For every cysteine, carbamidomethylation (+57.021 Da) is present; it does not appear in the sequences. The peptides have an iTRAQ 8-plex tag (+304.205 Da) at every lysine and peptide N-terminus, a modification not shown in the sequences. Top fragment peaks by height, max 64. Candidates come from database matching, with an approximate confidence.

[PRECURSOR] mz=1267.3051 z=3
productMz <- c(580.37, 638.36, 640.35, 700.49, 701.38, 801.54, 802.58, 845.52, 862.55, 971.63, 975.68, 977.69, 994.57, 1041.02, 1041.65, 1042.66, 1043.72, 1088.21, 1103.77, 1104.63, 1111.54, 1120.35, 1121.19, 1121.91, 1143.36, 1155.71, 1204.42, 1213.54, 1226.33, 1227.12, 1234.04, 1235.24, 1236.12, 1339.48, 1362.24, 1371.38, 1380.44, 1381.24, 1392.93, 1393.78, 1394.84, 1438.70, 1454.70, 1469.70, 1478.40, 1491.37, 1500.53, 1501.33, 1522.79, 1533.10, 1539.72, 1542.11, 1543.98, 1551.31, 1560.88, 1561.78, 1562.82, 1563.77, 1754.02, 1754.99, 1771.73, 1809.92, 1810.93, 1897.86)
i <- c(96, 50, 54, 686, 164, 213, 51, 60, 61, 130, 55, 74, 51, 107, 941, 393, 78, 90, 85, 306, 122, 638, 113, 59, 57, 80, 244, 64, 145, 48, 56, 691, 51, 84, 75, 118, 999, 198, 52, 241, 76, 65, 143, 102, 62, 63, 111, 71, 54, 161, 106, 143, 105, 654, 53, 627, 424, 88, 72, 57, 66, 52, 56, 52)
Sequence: GAM(ox)PPAPVPPGTPAPPGPAAM(diox)MPDGTLGLTPPTTER (unlikely); GAM(ox)PPAPVPPGTPAPPGPAAMM(diox)PDGTLGLTPPTTER (unlikely)
The peaks do not settle the modification site.
Peak annotations for the leading candidate: 580.37 (b3) | 700.49 (y6) | 701.38 (y6 13C) | 801.54 (y7) | 802.58 (y7 13C) | 845.52 (b6) | 971.63 (y9) | 994.57 (y19++) | 1041.65 (b8) | 1042.66 (b8 13C) | 1120.35 (y22++) | 1155.71 (y23++) | 1204.42 (y24++) | 1371.38 (y28-H2O++) | 1380.44 (y28++) | 1393.78 (b12) | 1394.84 (b12 13C) | 1454.70 (y14) | 1469.70 (y30-H2O++ or y30-NH3++) | 1478.40 (y30++) | 1491.37 (b29-H2O++) | 1500.53 (b29++) | 1542.11 (b30-H2O++) | 1543.98 (b14-H2O) | 1561.78 (b14) | 1562.82 (b14 13C)

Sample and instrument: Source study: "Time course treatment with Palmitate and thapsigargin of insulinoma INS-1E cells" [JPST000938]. Material from Rattus rattus was analysed. Experimental condition: material: INS-1E insulinoma cells; strain: INS-1E. Digestion was done with trypsin. The instrument in this experiment was LTQ Orbitrap Velos; ions were fragmented by CID. Fragment masses are of low resolution, good to about 0.5 m/z.